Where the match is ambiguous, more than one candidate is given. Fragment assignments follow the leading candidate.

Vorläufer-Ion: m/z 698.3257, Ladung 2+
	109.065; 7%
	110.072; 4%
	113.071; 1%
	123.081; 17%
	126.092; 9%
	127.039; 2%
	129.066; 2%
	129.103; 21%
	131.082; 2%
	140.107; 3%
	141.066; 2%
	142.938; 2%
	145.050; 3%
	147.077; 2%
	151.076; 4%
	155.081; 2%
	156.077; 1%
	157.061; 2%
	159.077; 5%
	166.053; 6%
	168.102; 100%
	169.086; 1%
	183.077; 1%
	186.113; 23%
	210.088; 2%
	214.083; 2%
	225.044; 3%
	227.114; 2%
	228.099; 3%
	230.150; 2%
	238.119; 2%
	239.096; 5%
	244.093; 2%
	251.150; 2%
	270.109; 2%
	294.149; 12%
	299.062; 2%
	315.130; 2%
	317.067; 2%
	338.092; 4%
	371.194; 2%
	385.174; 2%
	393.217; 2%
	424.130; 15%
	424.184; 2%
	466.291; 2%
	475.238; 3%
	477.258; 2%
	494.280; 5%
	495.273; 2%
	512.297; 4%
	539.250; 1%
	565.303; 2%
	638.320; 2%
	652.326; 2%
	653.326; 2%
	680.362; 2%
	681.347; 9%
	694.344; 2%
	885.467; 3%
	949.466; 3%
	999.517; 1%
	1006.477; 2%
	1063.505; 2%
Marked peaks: 166.05 y1, 294.15 y2, 393.22 y3, 565.30 y5, 694.34 y6, 949.47 y9, 475.24 y9^2, 1063.51 y11, 159.08 b2, 230.15 y2-CH4SO, 885.47 y9-CH4SO, 999.52 y11-CH4SO, 141.07 b2-H2O, 228.10 b3-H2O, 315.13 b4-H2O, 131.08 a2
Potential peptides:
1) ASSSGGPGTEATVKM(+15.99) (90%)
Modified residues: oxidation on M15 | Chemical formula: C55H94N16O24S | Protein match: Putative Vitamin B12 transporter BtuB (NITMOv2_1830, A0A0K2GBC1) | Organism: Nitrospira moscoviensis | Neutral mass: 1394.637 Da | Residues the ladder does not order: A1-S2, P7-T9, A11-T12

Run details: organism=Nitrospira moscoviensis. Experimental condition: strain: M-1; genome: NZ_CP011801.1; material: cells; medium: NOB mineral salts medium with nitrite; setting: membrane bioreactor, steady state; extract: membrane protein fraction (DDM solubilised). Proteins were proteolysed with chymotrypsin. Mass spectrometer: Q Exactive.